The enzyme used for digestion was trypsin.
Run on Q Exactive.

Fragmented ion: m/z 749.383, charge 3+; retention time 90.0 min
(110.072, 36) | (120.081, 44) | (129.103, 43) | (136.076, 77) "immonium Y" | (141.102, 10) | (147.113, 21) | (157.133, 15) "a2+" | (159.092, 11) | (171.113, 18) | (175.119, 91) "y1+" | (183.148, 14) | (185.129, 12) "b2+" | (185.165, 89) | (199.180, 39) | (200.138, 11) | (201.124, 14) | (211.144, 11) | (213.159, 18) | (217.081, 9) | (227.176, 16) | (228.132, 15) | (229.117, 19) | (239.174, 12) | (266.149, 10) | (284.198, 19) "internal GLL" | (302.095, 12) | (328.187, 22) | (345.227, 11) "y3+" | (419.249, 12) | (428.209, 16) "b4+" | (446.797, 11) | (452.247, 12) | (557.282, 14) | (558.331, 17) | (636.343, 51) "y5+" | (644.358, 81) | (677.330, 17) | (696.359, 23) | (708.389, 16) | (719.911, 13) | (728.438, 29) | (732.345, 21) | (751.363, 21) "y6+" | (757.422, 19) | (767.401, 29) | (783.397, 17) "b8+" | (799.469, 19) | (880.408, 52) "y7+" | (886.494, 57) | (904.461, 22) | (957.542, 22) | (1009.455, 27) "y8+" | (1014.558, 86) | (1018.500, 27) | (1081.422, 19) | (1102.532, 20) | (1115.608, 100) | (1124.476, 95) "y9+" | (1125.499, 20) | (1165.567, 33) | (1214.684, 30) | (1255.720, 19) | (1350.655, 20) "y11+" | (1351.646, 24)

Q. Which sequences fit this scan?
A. AINEALNGLLIDEEDYQGLR [firm, 99%]
Likely co-fragmented peptide: VIDMYSDAWFNHAAYTSVR (3+), giving 213.16: b2+ | 328.19: b3+ | 767.40: y7+ | 904.46: y8+ | 1018.50: y9+ | 1165.57: y10+ | 1351.65: y11+